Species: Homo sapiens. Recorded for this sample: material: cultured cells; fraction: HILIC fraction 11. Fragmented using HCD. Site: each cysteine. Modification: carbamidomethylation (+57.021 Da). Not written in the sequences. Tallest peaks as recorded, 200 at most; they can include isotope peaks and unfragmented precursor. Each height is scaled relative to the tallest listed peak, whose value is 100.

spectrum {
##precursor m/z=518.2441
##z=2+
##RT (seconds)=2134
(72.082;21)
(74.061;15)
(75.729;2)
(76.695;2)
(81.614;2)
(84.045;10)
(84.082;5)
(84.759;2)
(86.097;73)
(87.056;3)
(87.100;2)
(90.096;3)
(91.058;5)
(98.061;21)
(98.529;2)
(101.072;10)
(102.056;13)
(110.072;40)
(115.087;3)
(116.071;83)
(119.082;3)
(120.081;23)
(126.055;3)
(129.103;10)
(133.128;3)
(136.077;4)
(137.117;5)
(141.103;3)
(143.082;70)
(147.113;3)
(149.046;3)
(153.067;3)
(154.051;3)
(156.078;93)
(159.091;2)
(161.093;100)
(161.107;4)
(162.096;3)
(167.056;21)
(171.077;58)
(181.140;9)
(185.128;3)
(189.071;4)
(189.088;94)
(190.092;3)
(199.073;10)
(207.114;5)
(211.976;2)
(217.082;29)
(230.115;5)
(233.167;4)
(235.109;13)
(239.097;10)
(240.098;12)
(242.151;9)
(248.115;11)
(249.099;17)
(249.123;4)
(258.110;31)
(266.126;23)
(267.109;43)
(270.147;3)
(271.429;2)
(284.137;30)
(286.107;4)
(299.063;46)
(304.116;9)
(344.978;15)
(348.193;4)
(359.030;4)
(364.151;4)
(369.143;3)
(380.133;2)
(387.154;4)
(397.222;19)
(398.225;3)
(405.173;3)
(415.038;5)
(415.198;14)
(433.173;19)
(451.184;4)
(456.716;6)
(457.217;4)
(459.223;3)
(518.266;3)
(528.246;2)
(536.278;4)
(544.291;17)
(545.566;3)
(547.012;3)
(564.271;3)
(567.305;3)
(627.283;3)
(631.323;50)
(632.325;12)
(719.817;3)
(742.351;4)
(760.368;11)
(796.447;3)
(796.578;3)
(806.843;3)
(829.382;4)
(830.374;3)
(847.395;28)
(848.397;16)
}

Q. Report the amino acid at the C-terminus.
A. H (histidine).

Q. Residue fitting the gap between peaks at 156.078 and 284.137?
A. A residue mass of 128.059, that of glutamine (Q), matches the observed gap of 128.059.

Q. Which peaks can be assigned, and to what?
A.
156.078 y1 +H
284.137 y2 +Q
397.222 y3 +I
544.291 y4 +F
631.323 y5 +S
760.368 y6 +E
847.395 y7 +S
189.088 b2 +ST
266.126 y2-H2O
267.109 y2-NH3
742.351 y6-H2O
829.382 y7-H2O
830.374 y7-NH3
415.198 y7-H2O^2+
171.077 b2-H2O
258.110 b3-H2O
387.154 b4-H2O
161.093 a2
199.073 int SE-H2O
207.114 int SF-CO
217.082 int SE
235.109 int SF
242.151 int IQ
286.107 int SES-H2O
304.116 int SES
348.193 int SFI
364.151 int ESF
451.184 int SESF
74.061 Imm-T
84.045 Imm-E-H2O
86.097 Imm-L/I
101.072 Imm-Q
102.056 Imm-E
110.072 Imm-H
120.081 Imm-F
87.100 Imm-L/I isotope
162.096 a2 isotope
190.092 b2 isotope
398.225 y3 isotope
632.325 y5 isotope
848.397 y7 isotope

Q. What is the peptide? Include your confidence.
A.
1. STSESFIQH (almost certain)